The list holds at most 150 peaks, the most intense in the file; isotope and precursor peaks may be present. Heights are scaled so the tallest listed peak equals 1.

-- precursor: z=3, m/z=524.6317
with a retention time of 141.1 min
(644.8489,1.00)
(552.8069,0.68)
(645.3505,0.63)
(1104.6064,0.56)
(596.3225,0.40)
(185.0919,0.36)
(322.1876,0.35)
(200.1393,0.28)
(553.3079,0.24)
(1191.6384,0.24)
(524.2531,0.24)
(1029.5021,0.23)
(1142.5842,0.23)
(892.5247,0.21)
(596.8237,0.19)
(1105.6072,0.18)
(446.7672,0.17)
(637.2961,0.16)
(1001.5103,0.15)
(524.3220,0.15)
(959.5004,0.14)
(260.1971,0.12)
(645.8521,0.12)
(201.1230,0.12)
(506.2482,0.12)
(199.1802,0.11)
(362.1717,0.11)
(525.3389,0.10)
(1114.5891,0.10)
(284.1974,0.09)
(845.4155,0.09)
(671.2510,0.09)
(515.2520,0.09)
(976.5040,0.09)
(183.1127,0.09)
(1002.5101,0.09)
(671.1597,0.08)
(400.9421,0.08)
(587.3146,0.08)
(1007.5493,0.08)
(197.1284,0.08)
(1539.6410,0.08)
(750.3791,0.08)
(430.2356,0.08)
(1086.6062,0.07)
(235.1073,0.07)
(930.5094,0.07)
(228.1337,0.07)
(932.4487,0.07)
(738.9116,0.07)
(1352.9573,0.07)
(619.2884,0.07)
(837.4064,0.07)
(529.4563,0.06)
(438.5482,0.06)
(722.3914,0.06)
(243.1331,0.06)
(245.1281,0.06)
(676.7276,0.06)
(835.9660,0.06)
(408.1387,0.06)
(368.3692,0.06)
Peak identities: [(185.0919, "internal-PS"), (260.1971, "y2"), (284.1974, "b3"), (430.2356, "y11^3"), (446.7672, "y7^2"), (552.8069, "y9^2"), (553.3079, "y9^2 iso1"), (587.3146, "y10-H2O^2"), (596.3225, "y10^2"), (596.8237, "y10^2 iso1"), (644.8489, "y11^2"), (645.3505, "y11^2 iso1"), (645.8521, "y11^2 iso2"), (892.5247, "y7"), (1007.5493, "y8"), (1104.6064, "y9"), (1105.6072, "y9 iso1"), (1191.6384, "y10")]
Best match: GIIPSPDDRFTLLK (prob. 90%)
Calculated monoisotopic mass: 1570.8719 Da | Mass error: +0.9 ppm | Share of listed intensity explained: 54% | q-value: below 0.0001 | Protein match: DNA polymerase III subunit delta (CT1948, Q8KB46) | Residues: 326-339 | Precursor neutral mass: 1570.873 Da

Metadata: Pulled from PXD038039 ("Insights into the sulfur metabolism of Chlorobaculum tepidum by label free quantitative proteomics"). Species of origin: Chlorobaculum tepidum TLS. Sample conditions: material: whole cell lysate; time: 40 hours post incubation. Protein digestion was performed with trypsin. Fragmentation by HCD.